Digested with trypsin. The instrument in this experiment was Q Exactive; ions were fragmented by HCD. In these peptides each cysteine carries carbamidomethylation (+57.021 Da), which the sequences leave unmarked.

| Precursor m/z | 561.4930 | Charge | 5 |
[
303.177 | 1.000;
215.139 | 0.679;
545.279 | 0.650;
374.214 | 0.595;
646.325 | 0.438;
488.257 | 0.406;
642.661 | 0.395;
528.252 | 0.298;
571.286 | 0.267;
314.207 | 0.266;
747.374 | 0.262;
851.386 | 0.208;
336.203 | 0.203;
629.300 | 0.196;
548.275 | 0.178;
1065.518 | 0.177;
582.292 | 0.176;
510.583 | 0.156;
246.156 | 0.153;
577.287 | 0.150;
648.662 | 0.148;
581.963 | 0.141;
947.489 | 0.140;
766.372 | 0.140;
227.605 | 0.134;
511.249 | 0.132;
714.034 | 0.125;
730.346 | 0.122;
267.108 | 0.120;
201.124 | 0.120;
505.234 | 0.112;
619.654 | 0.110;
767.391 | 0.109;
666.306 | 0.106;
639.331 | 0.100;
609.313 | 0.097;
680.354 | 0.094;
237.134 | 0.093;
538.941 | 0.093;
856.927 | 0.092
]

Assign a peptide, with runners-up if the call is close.
TIVVHEGVDDLGKGGHELSLTTGNAGAR
Conf.: 0.99

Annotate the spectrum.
[(201.124, "LS internal"), (215.139, "b2"), (237.134, "VH internal"), (246.156, "y2"), (267.108, "HE internal"), (303.177, "y3"), (314.207, "b3"), (336.203, "VVH internal"), (374.214, "y4"), (488.257, "y5"), (528.252, "y6-NH3"), (538.941, "b16+++"), (545.279, "y6"), (581.963, "b17+++"), (609.313, "b12-H2O++"), (619.654, "b18+++"), (629.300, "y7-NH3"), (646.325, "y7"), (648.662, "b19+++"), (730.346, "y8-NH3"), (747.374, "y8"), (947.489, "y10"), (1065.518, "b10")]

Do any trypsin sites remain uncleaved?
Cleavage did not occur after K13; the total is 1.

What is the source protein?
Superoxide dismutase [Cu-Zn] (TRIADDRAFT_38351, B3S9R7, Trichoplax adhaerens), residues 116 to 143.

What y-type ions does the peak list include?
y2, y3, y4, y5, y6, y7, y8 and y10.